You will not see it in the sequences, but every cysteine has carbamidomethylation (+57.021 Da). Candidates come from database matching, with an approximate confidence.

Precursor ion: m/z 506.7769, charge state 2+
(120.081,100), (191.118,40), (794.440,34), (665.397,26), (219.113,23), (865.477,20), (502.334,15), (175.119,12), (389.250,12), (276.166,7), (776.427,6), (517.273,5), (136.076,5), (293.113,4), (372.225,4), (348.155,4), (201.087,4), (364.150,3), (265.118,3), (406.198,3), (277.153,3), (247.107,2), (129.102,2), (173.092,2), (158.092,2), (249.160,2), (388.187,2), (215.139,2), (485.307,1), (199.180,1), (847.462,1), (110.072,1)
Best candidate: FAEYLLTR (confidence 99%)
Calculated monoisotopic mass: 1011.5389 Da | Error: +0.3 ppm | Share of listed intensity explained: 97% | Cleavages seen: 7 of 7 | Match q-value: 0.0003 | Measured neutral mass: 1011.539 Da
Explained peaks:
- 120.081: immonium F
- 136.076: immonium Y
- 158.092: y1-NH3
- 173.092: internal AE-CO
- 175.119: y1
- 191.118: a2
- 201.087: internal AE
- 215.139: internal LT
- 219.113: b2
- 249.160: internal YL-CO
- 265.118: internal EY-CO
- 276.166: y2
- 277.153: internal YL
- 293.113: internal EY
- 348.155: b3
- 364.150: internal AEY
- 372.225: y3-NH3
- 388.187: internal EYL-H2O
- 389.250: y3
- 406.198: internal EYL
- 485.307: y4-NH3
- 502.334: y4
- 665.397: y5
- 776.427: y6-H2O
- 794.440: y6
- 847.462: y7-H2O
- 865.477: y7

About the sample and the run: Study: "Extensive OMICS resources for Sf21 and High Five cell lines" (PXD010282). The study covers Spodoptera frugiperda and Trichoplusia ni. The sample: strain: Sf21; material: cells; extract: tryptic peptides, high pH reversed-phase prefractionated; method: MaxQuant Andromeda peak list, HCD FTMS. Enzymatic digestion was performed using trypsin. The software merged each recognised isotope cluster into one peak at charge 1.